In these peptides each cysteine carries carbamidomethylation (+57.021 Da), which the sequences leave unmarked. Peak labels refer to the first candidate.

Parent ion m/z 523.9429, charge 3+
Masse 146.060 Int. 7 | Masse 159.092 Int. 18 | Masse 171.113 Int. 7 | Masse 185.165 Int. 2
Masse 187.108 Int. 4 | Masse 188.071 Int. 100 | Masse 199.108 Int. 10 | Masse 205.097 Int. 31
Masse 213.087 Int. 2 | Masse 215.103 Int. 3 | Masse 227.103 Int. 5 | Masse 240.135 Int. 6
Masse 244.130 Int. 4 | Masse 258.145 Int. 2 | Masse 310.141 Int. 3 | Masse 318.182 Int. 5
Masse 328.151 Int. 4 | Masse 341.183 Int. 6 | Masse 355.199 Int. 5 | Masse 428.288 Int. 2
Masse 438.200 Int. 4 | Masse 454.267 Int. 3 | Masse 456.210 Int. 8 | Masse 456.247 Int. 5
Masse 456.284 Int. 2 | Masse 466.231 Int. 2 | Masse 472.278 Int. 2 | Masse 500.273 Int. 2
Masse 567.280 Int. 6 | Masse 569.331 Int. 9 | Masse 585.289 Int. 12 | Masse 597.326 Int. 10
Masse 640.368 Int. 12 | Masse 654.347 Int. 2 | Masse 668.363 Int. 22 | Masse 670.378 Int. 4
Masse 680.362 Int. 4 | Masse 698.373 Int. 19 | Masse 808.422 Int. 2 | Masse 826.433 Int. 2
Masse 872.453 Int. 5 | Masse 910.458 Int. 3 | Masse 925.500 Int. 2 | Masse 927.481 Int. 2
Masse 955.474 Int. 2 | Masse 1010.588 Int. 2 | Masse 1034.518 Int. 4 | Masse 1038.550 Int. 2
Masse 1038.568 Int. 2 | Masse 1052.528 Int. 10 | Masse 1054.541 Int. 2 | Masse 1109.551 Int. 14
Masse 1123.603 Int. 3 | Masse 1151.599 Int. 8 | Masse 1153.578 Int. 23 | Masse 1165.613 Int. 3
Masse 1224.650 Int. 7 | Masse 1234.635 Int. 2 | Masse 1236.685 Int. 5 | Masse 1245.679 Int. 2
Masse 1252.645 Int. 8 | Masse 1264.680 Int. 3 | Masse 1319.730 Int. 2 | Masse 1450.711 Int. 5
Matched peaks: 205.097 y(1)+; 318.182 y(2)+; 872.453 y(7)+; 199.108 b(2)+; 328.151 b(3)+; 456.247 b(4)+; 585.289 b(5)+; 698.373 b(6)+; 910.458 b(8)+; 1038.550 b(9)+; 1153.578 b(10)+; 1252.645 b(11)+; 310.141 b(3)-H2O+; 567.280 b(5)-H2O+; 680.362 b(6)-H2O+; 1234.635 b(11)-H2O+; 171.113 a(2)+; 670.378 a(6)+; 1224.650 a(11)+; 341.183 internal PDK; 355.199 internal PEK; 454.267 internal LPDK; 456.210 internal PDKD; 456.284 internal KDVL; 500.273 internal EKEL; 597.326 internal PEKEL; 668.363 internal PDKDVL; 159.092 imm W
Suggested sequence: TPEKELPDKDVLW (confidence 99%)
Chemical formula: C72H112N16O23
Theoretical neutral mass: 1568.8086 Da
Precursor mass error: -1.1 ppm
Intensity explained: 49%
Bond coverage: 10 of 12
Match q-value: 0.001
From protein: Putative phospholipase B-like 3 (Y54F10AM.8, Q9BL07)
Observed mass: 1568.807 Da
Order not fixed by the main ion series: T1-P2, P7-D8

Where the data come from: Sample source (organism): Caenorhabditis elegans. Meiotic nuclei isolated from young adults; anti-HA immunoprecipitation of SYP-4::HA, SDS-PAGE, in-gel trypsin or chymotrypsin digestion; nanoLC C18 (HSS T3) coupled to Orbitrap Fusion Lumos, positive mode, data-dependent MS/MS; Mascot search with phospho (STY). Conditions of this sample: strain: syp-4::ha(ie29); gfp::cosa-1(meIs8); genotype: HA-tagged SYP-4, GFP-tagged COSA-1; material: meiotic nuclei from germline; time: young adult (48 hours after L1); medium: peptone-enriched nematode growth medium with E. coli OP50; treatment: bait: anti-HA antibody (SYP-4::HA); extract: anti-HA immunoprecipitation, in-gel digestion. The peptides result from digestion with chymotrypsin.